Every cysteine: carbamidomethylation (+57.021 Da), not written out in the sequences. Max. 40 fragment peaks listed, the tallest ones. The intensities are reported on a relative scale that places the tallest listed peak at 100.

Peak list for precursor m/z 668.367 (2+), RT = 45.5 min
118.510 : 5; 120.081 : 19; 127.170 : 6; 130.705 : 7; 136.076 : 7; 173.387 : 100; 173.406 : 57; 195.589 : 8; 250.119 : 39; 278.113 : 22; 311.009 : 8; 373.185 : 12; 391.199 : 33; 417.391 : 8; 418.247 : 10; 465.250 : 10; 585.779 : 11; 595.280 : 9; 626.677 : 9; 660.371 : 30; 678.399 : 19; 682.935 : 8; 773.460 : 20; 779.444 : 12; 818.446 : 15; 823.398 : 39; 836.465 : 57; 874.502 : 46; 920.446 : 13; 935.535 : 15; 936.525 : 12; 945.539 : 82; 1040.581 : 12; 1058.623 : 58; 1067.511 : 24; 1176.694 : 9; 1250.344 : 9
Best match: NYLATLLEGSVR
Match probability: 0.99
Chemical formula: C59H98N16O19; Calculated mass: 1334.7194 Da; Matched intensity: 42%; Cleavages seen: 6 of 11; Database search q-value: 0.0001; Source protein: UDP-N-acetylmuramoyl-tripeptide--D-alanyl-D-alanine ligase (murF, A0A0D8FU40); Protein positions: 195-206; Protein's organism: Ferrimicrobium acidiphilum; Order not fixed by the main ion series: N1-Y2, L7-E8, G9-R12
Explained peaks: {"Y immonium": 136.076, "a2": 250.119, "b2": 278.113, "b3-H2O": 373.185, "b3": 391.199, "y4": 418.247, "y6": 660.371, "y7": 773.460, "y8": 874.502, "y9": 945.539, "y10": 1058.623}
Probably mixed in: DSGVHVLDPFVGTGSFIVR [z=3] - y6 678.399, y7 779.444, b8 823.398, y8 836.465, b9 920.446, y9 935.535

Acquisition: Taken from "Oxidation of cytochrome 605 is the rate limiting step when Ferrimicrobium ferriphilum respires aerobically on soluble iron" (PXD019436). The analysed material came from Ferrimicrobium acidiphilum DSM 19497. Sample conditions: run type: fraction series; strain: DSM 19497; material: cells; fraction: basic reverse phase fraction 02. The sample was digested using trypsin. Recorded with HCD fragmentation (instrument: Orbitrap Fusion).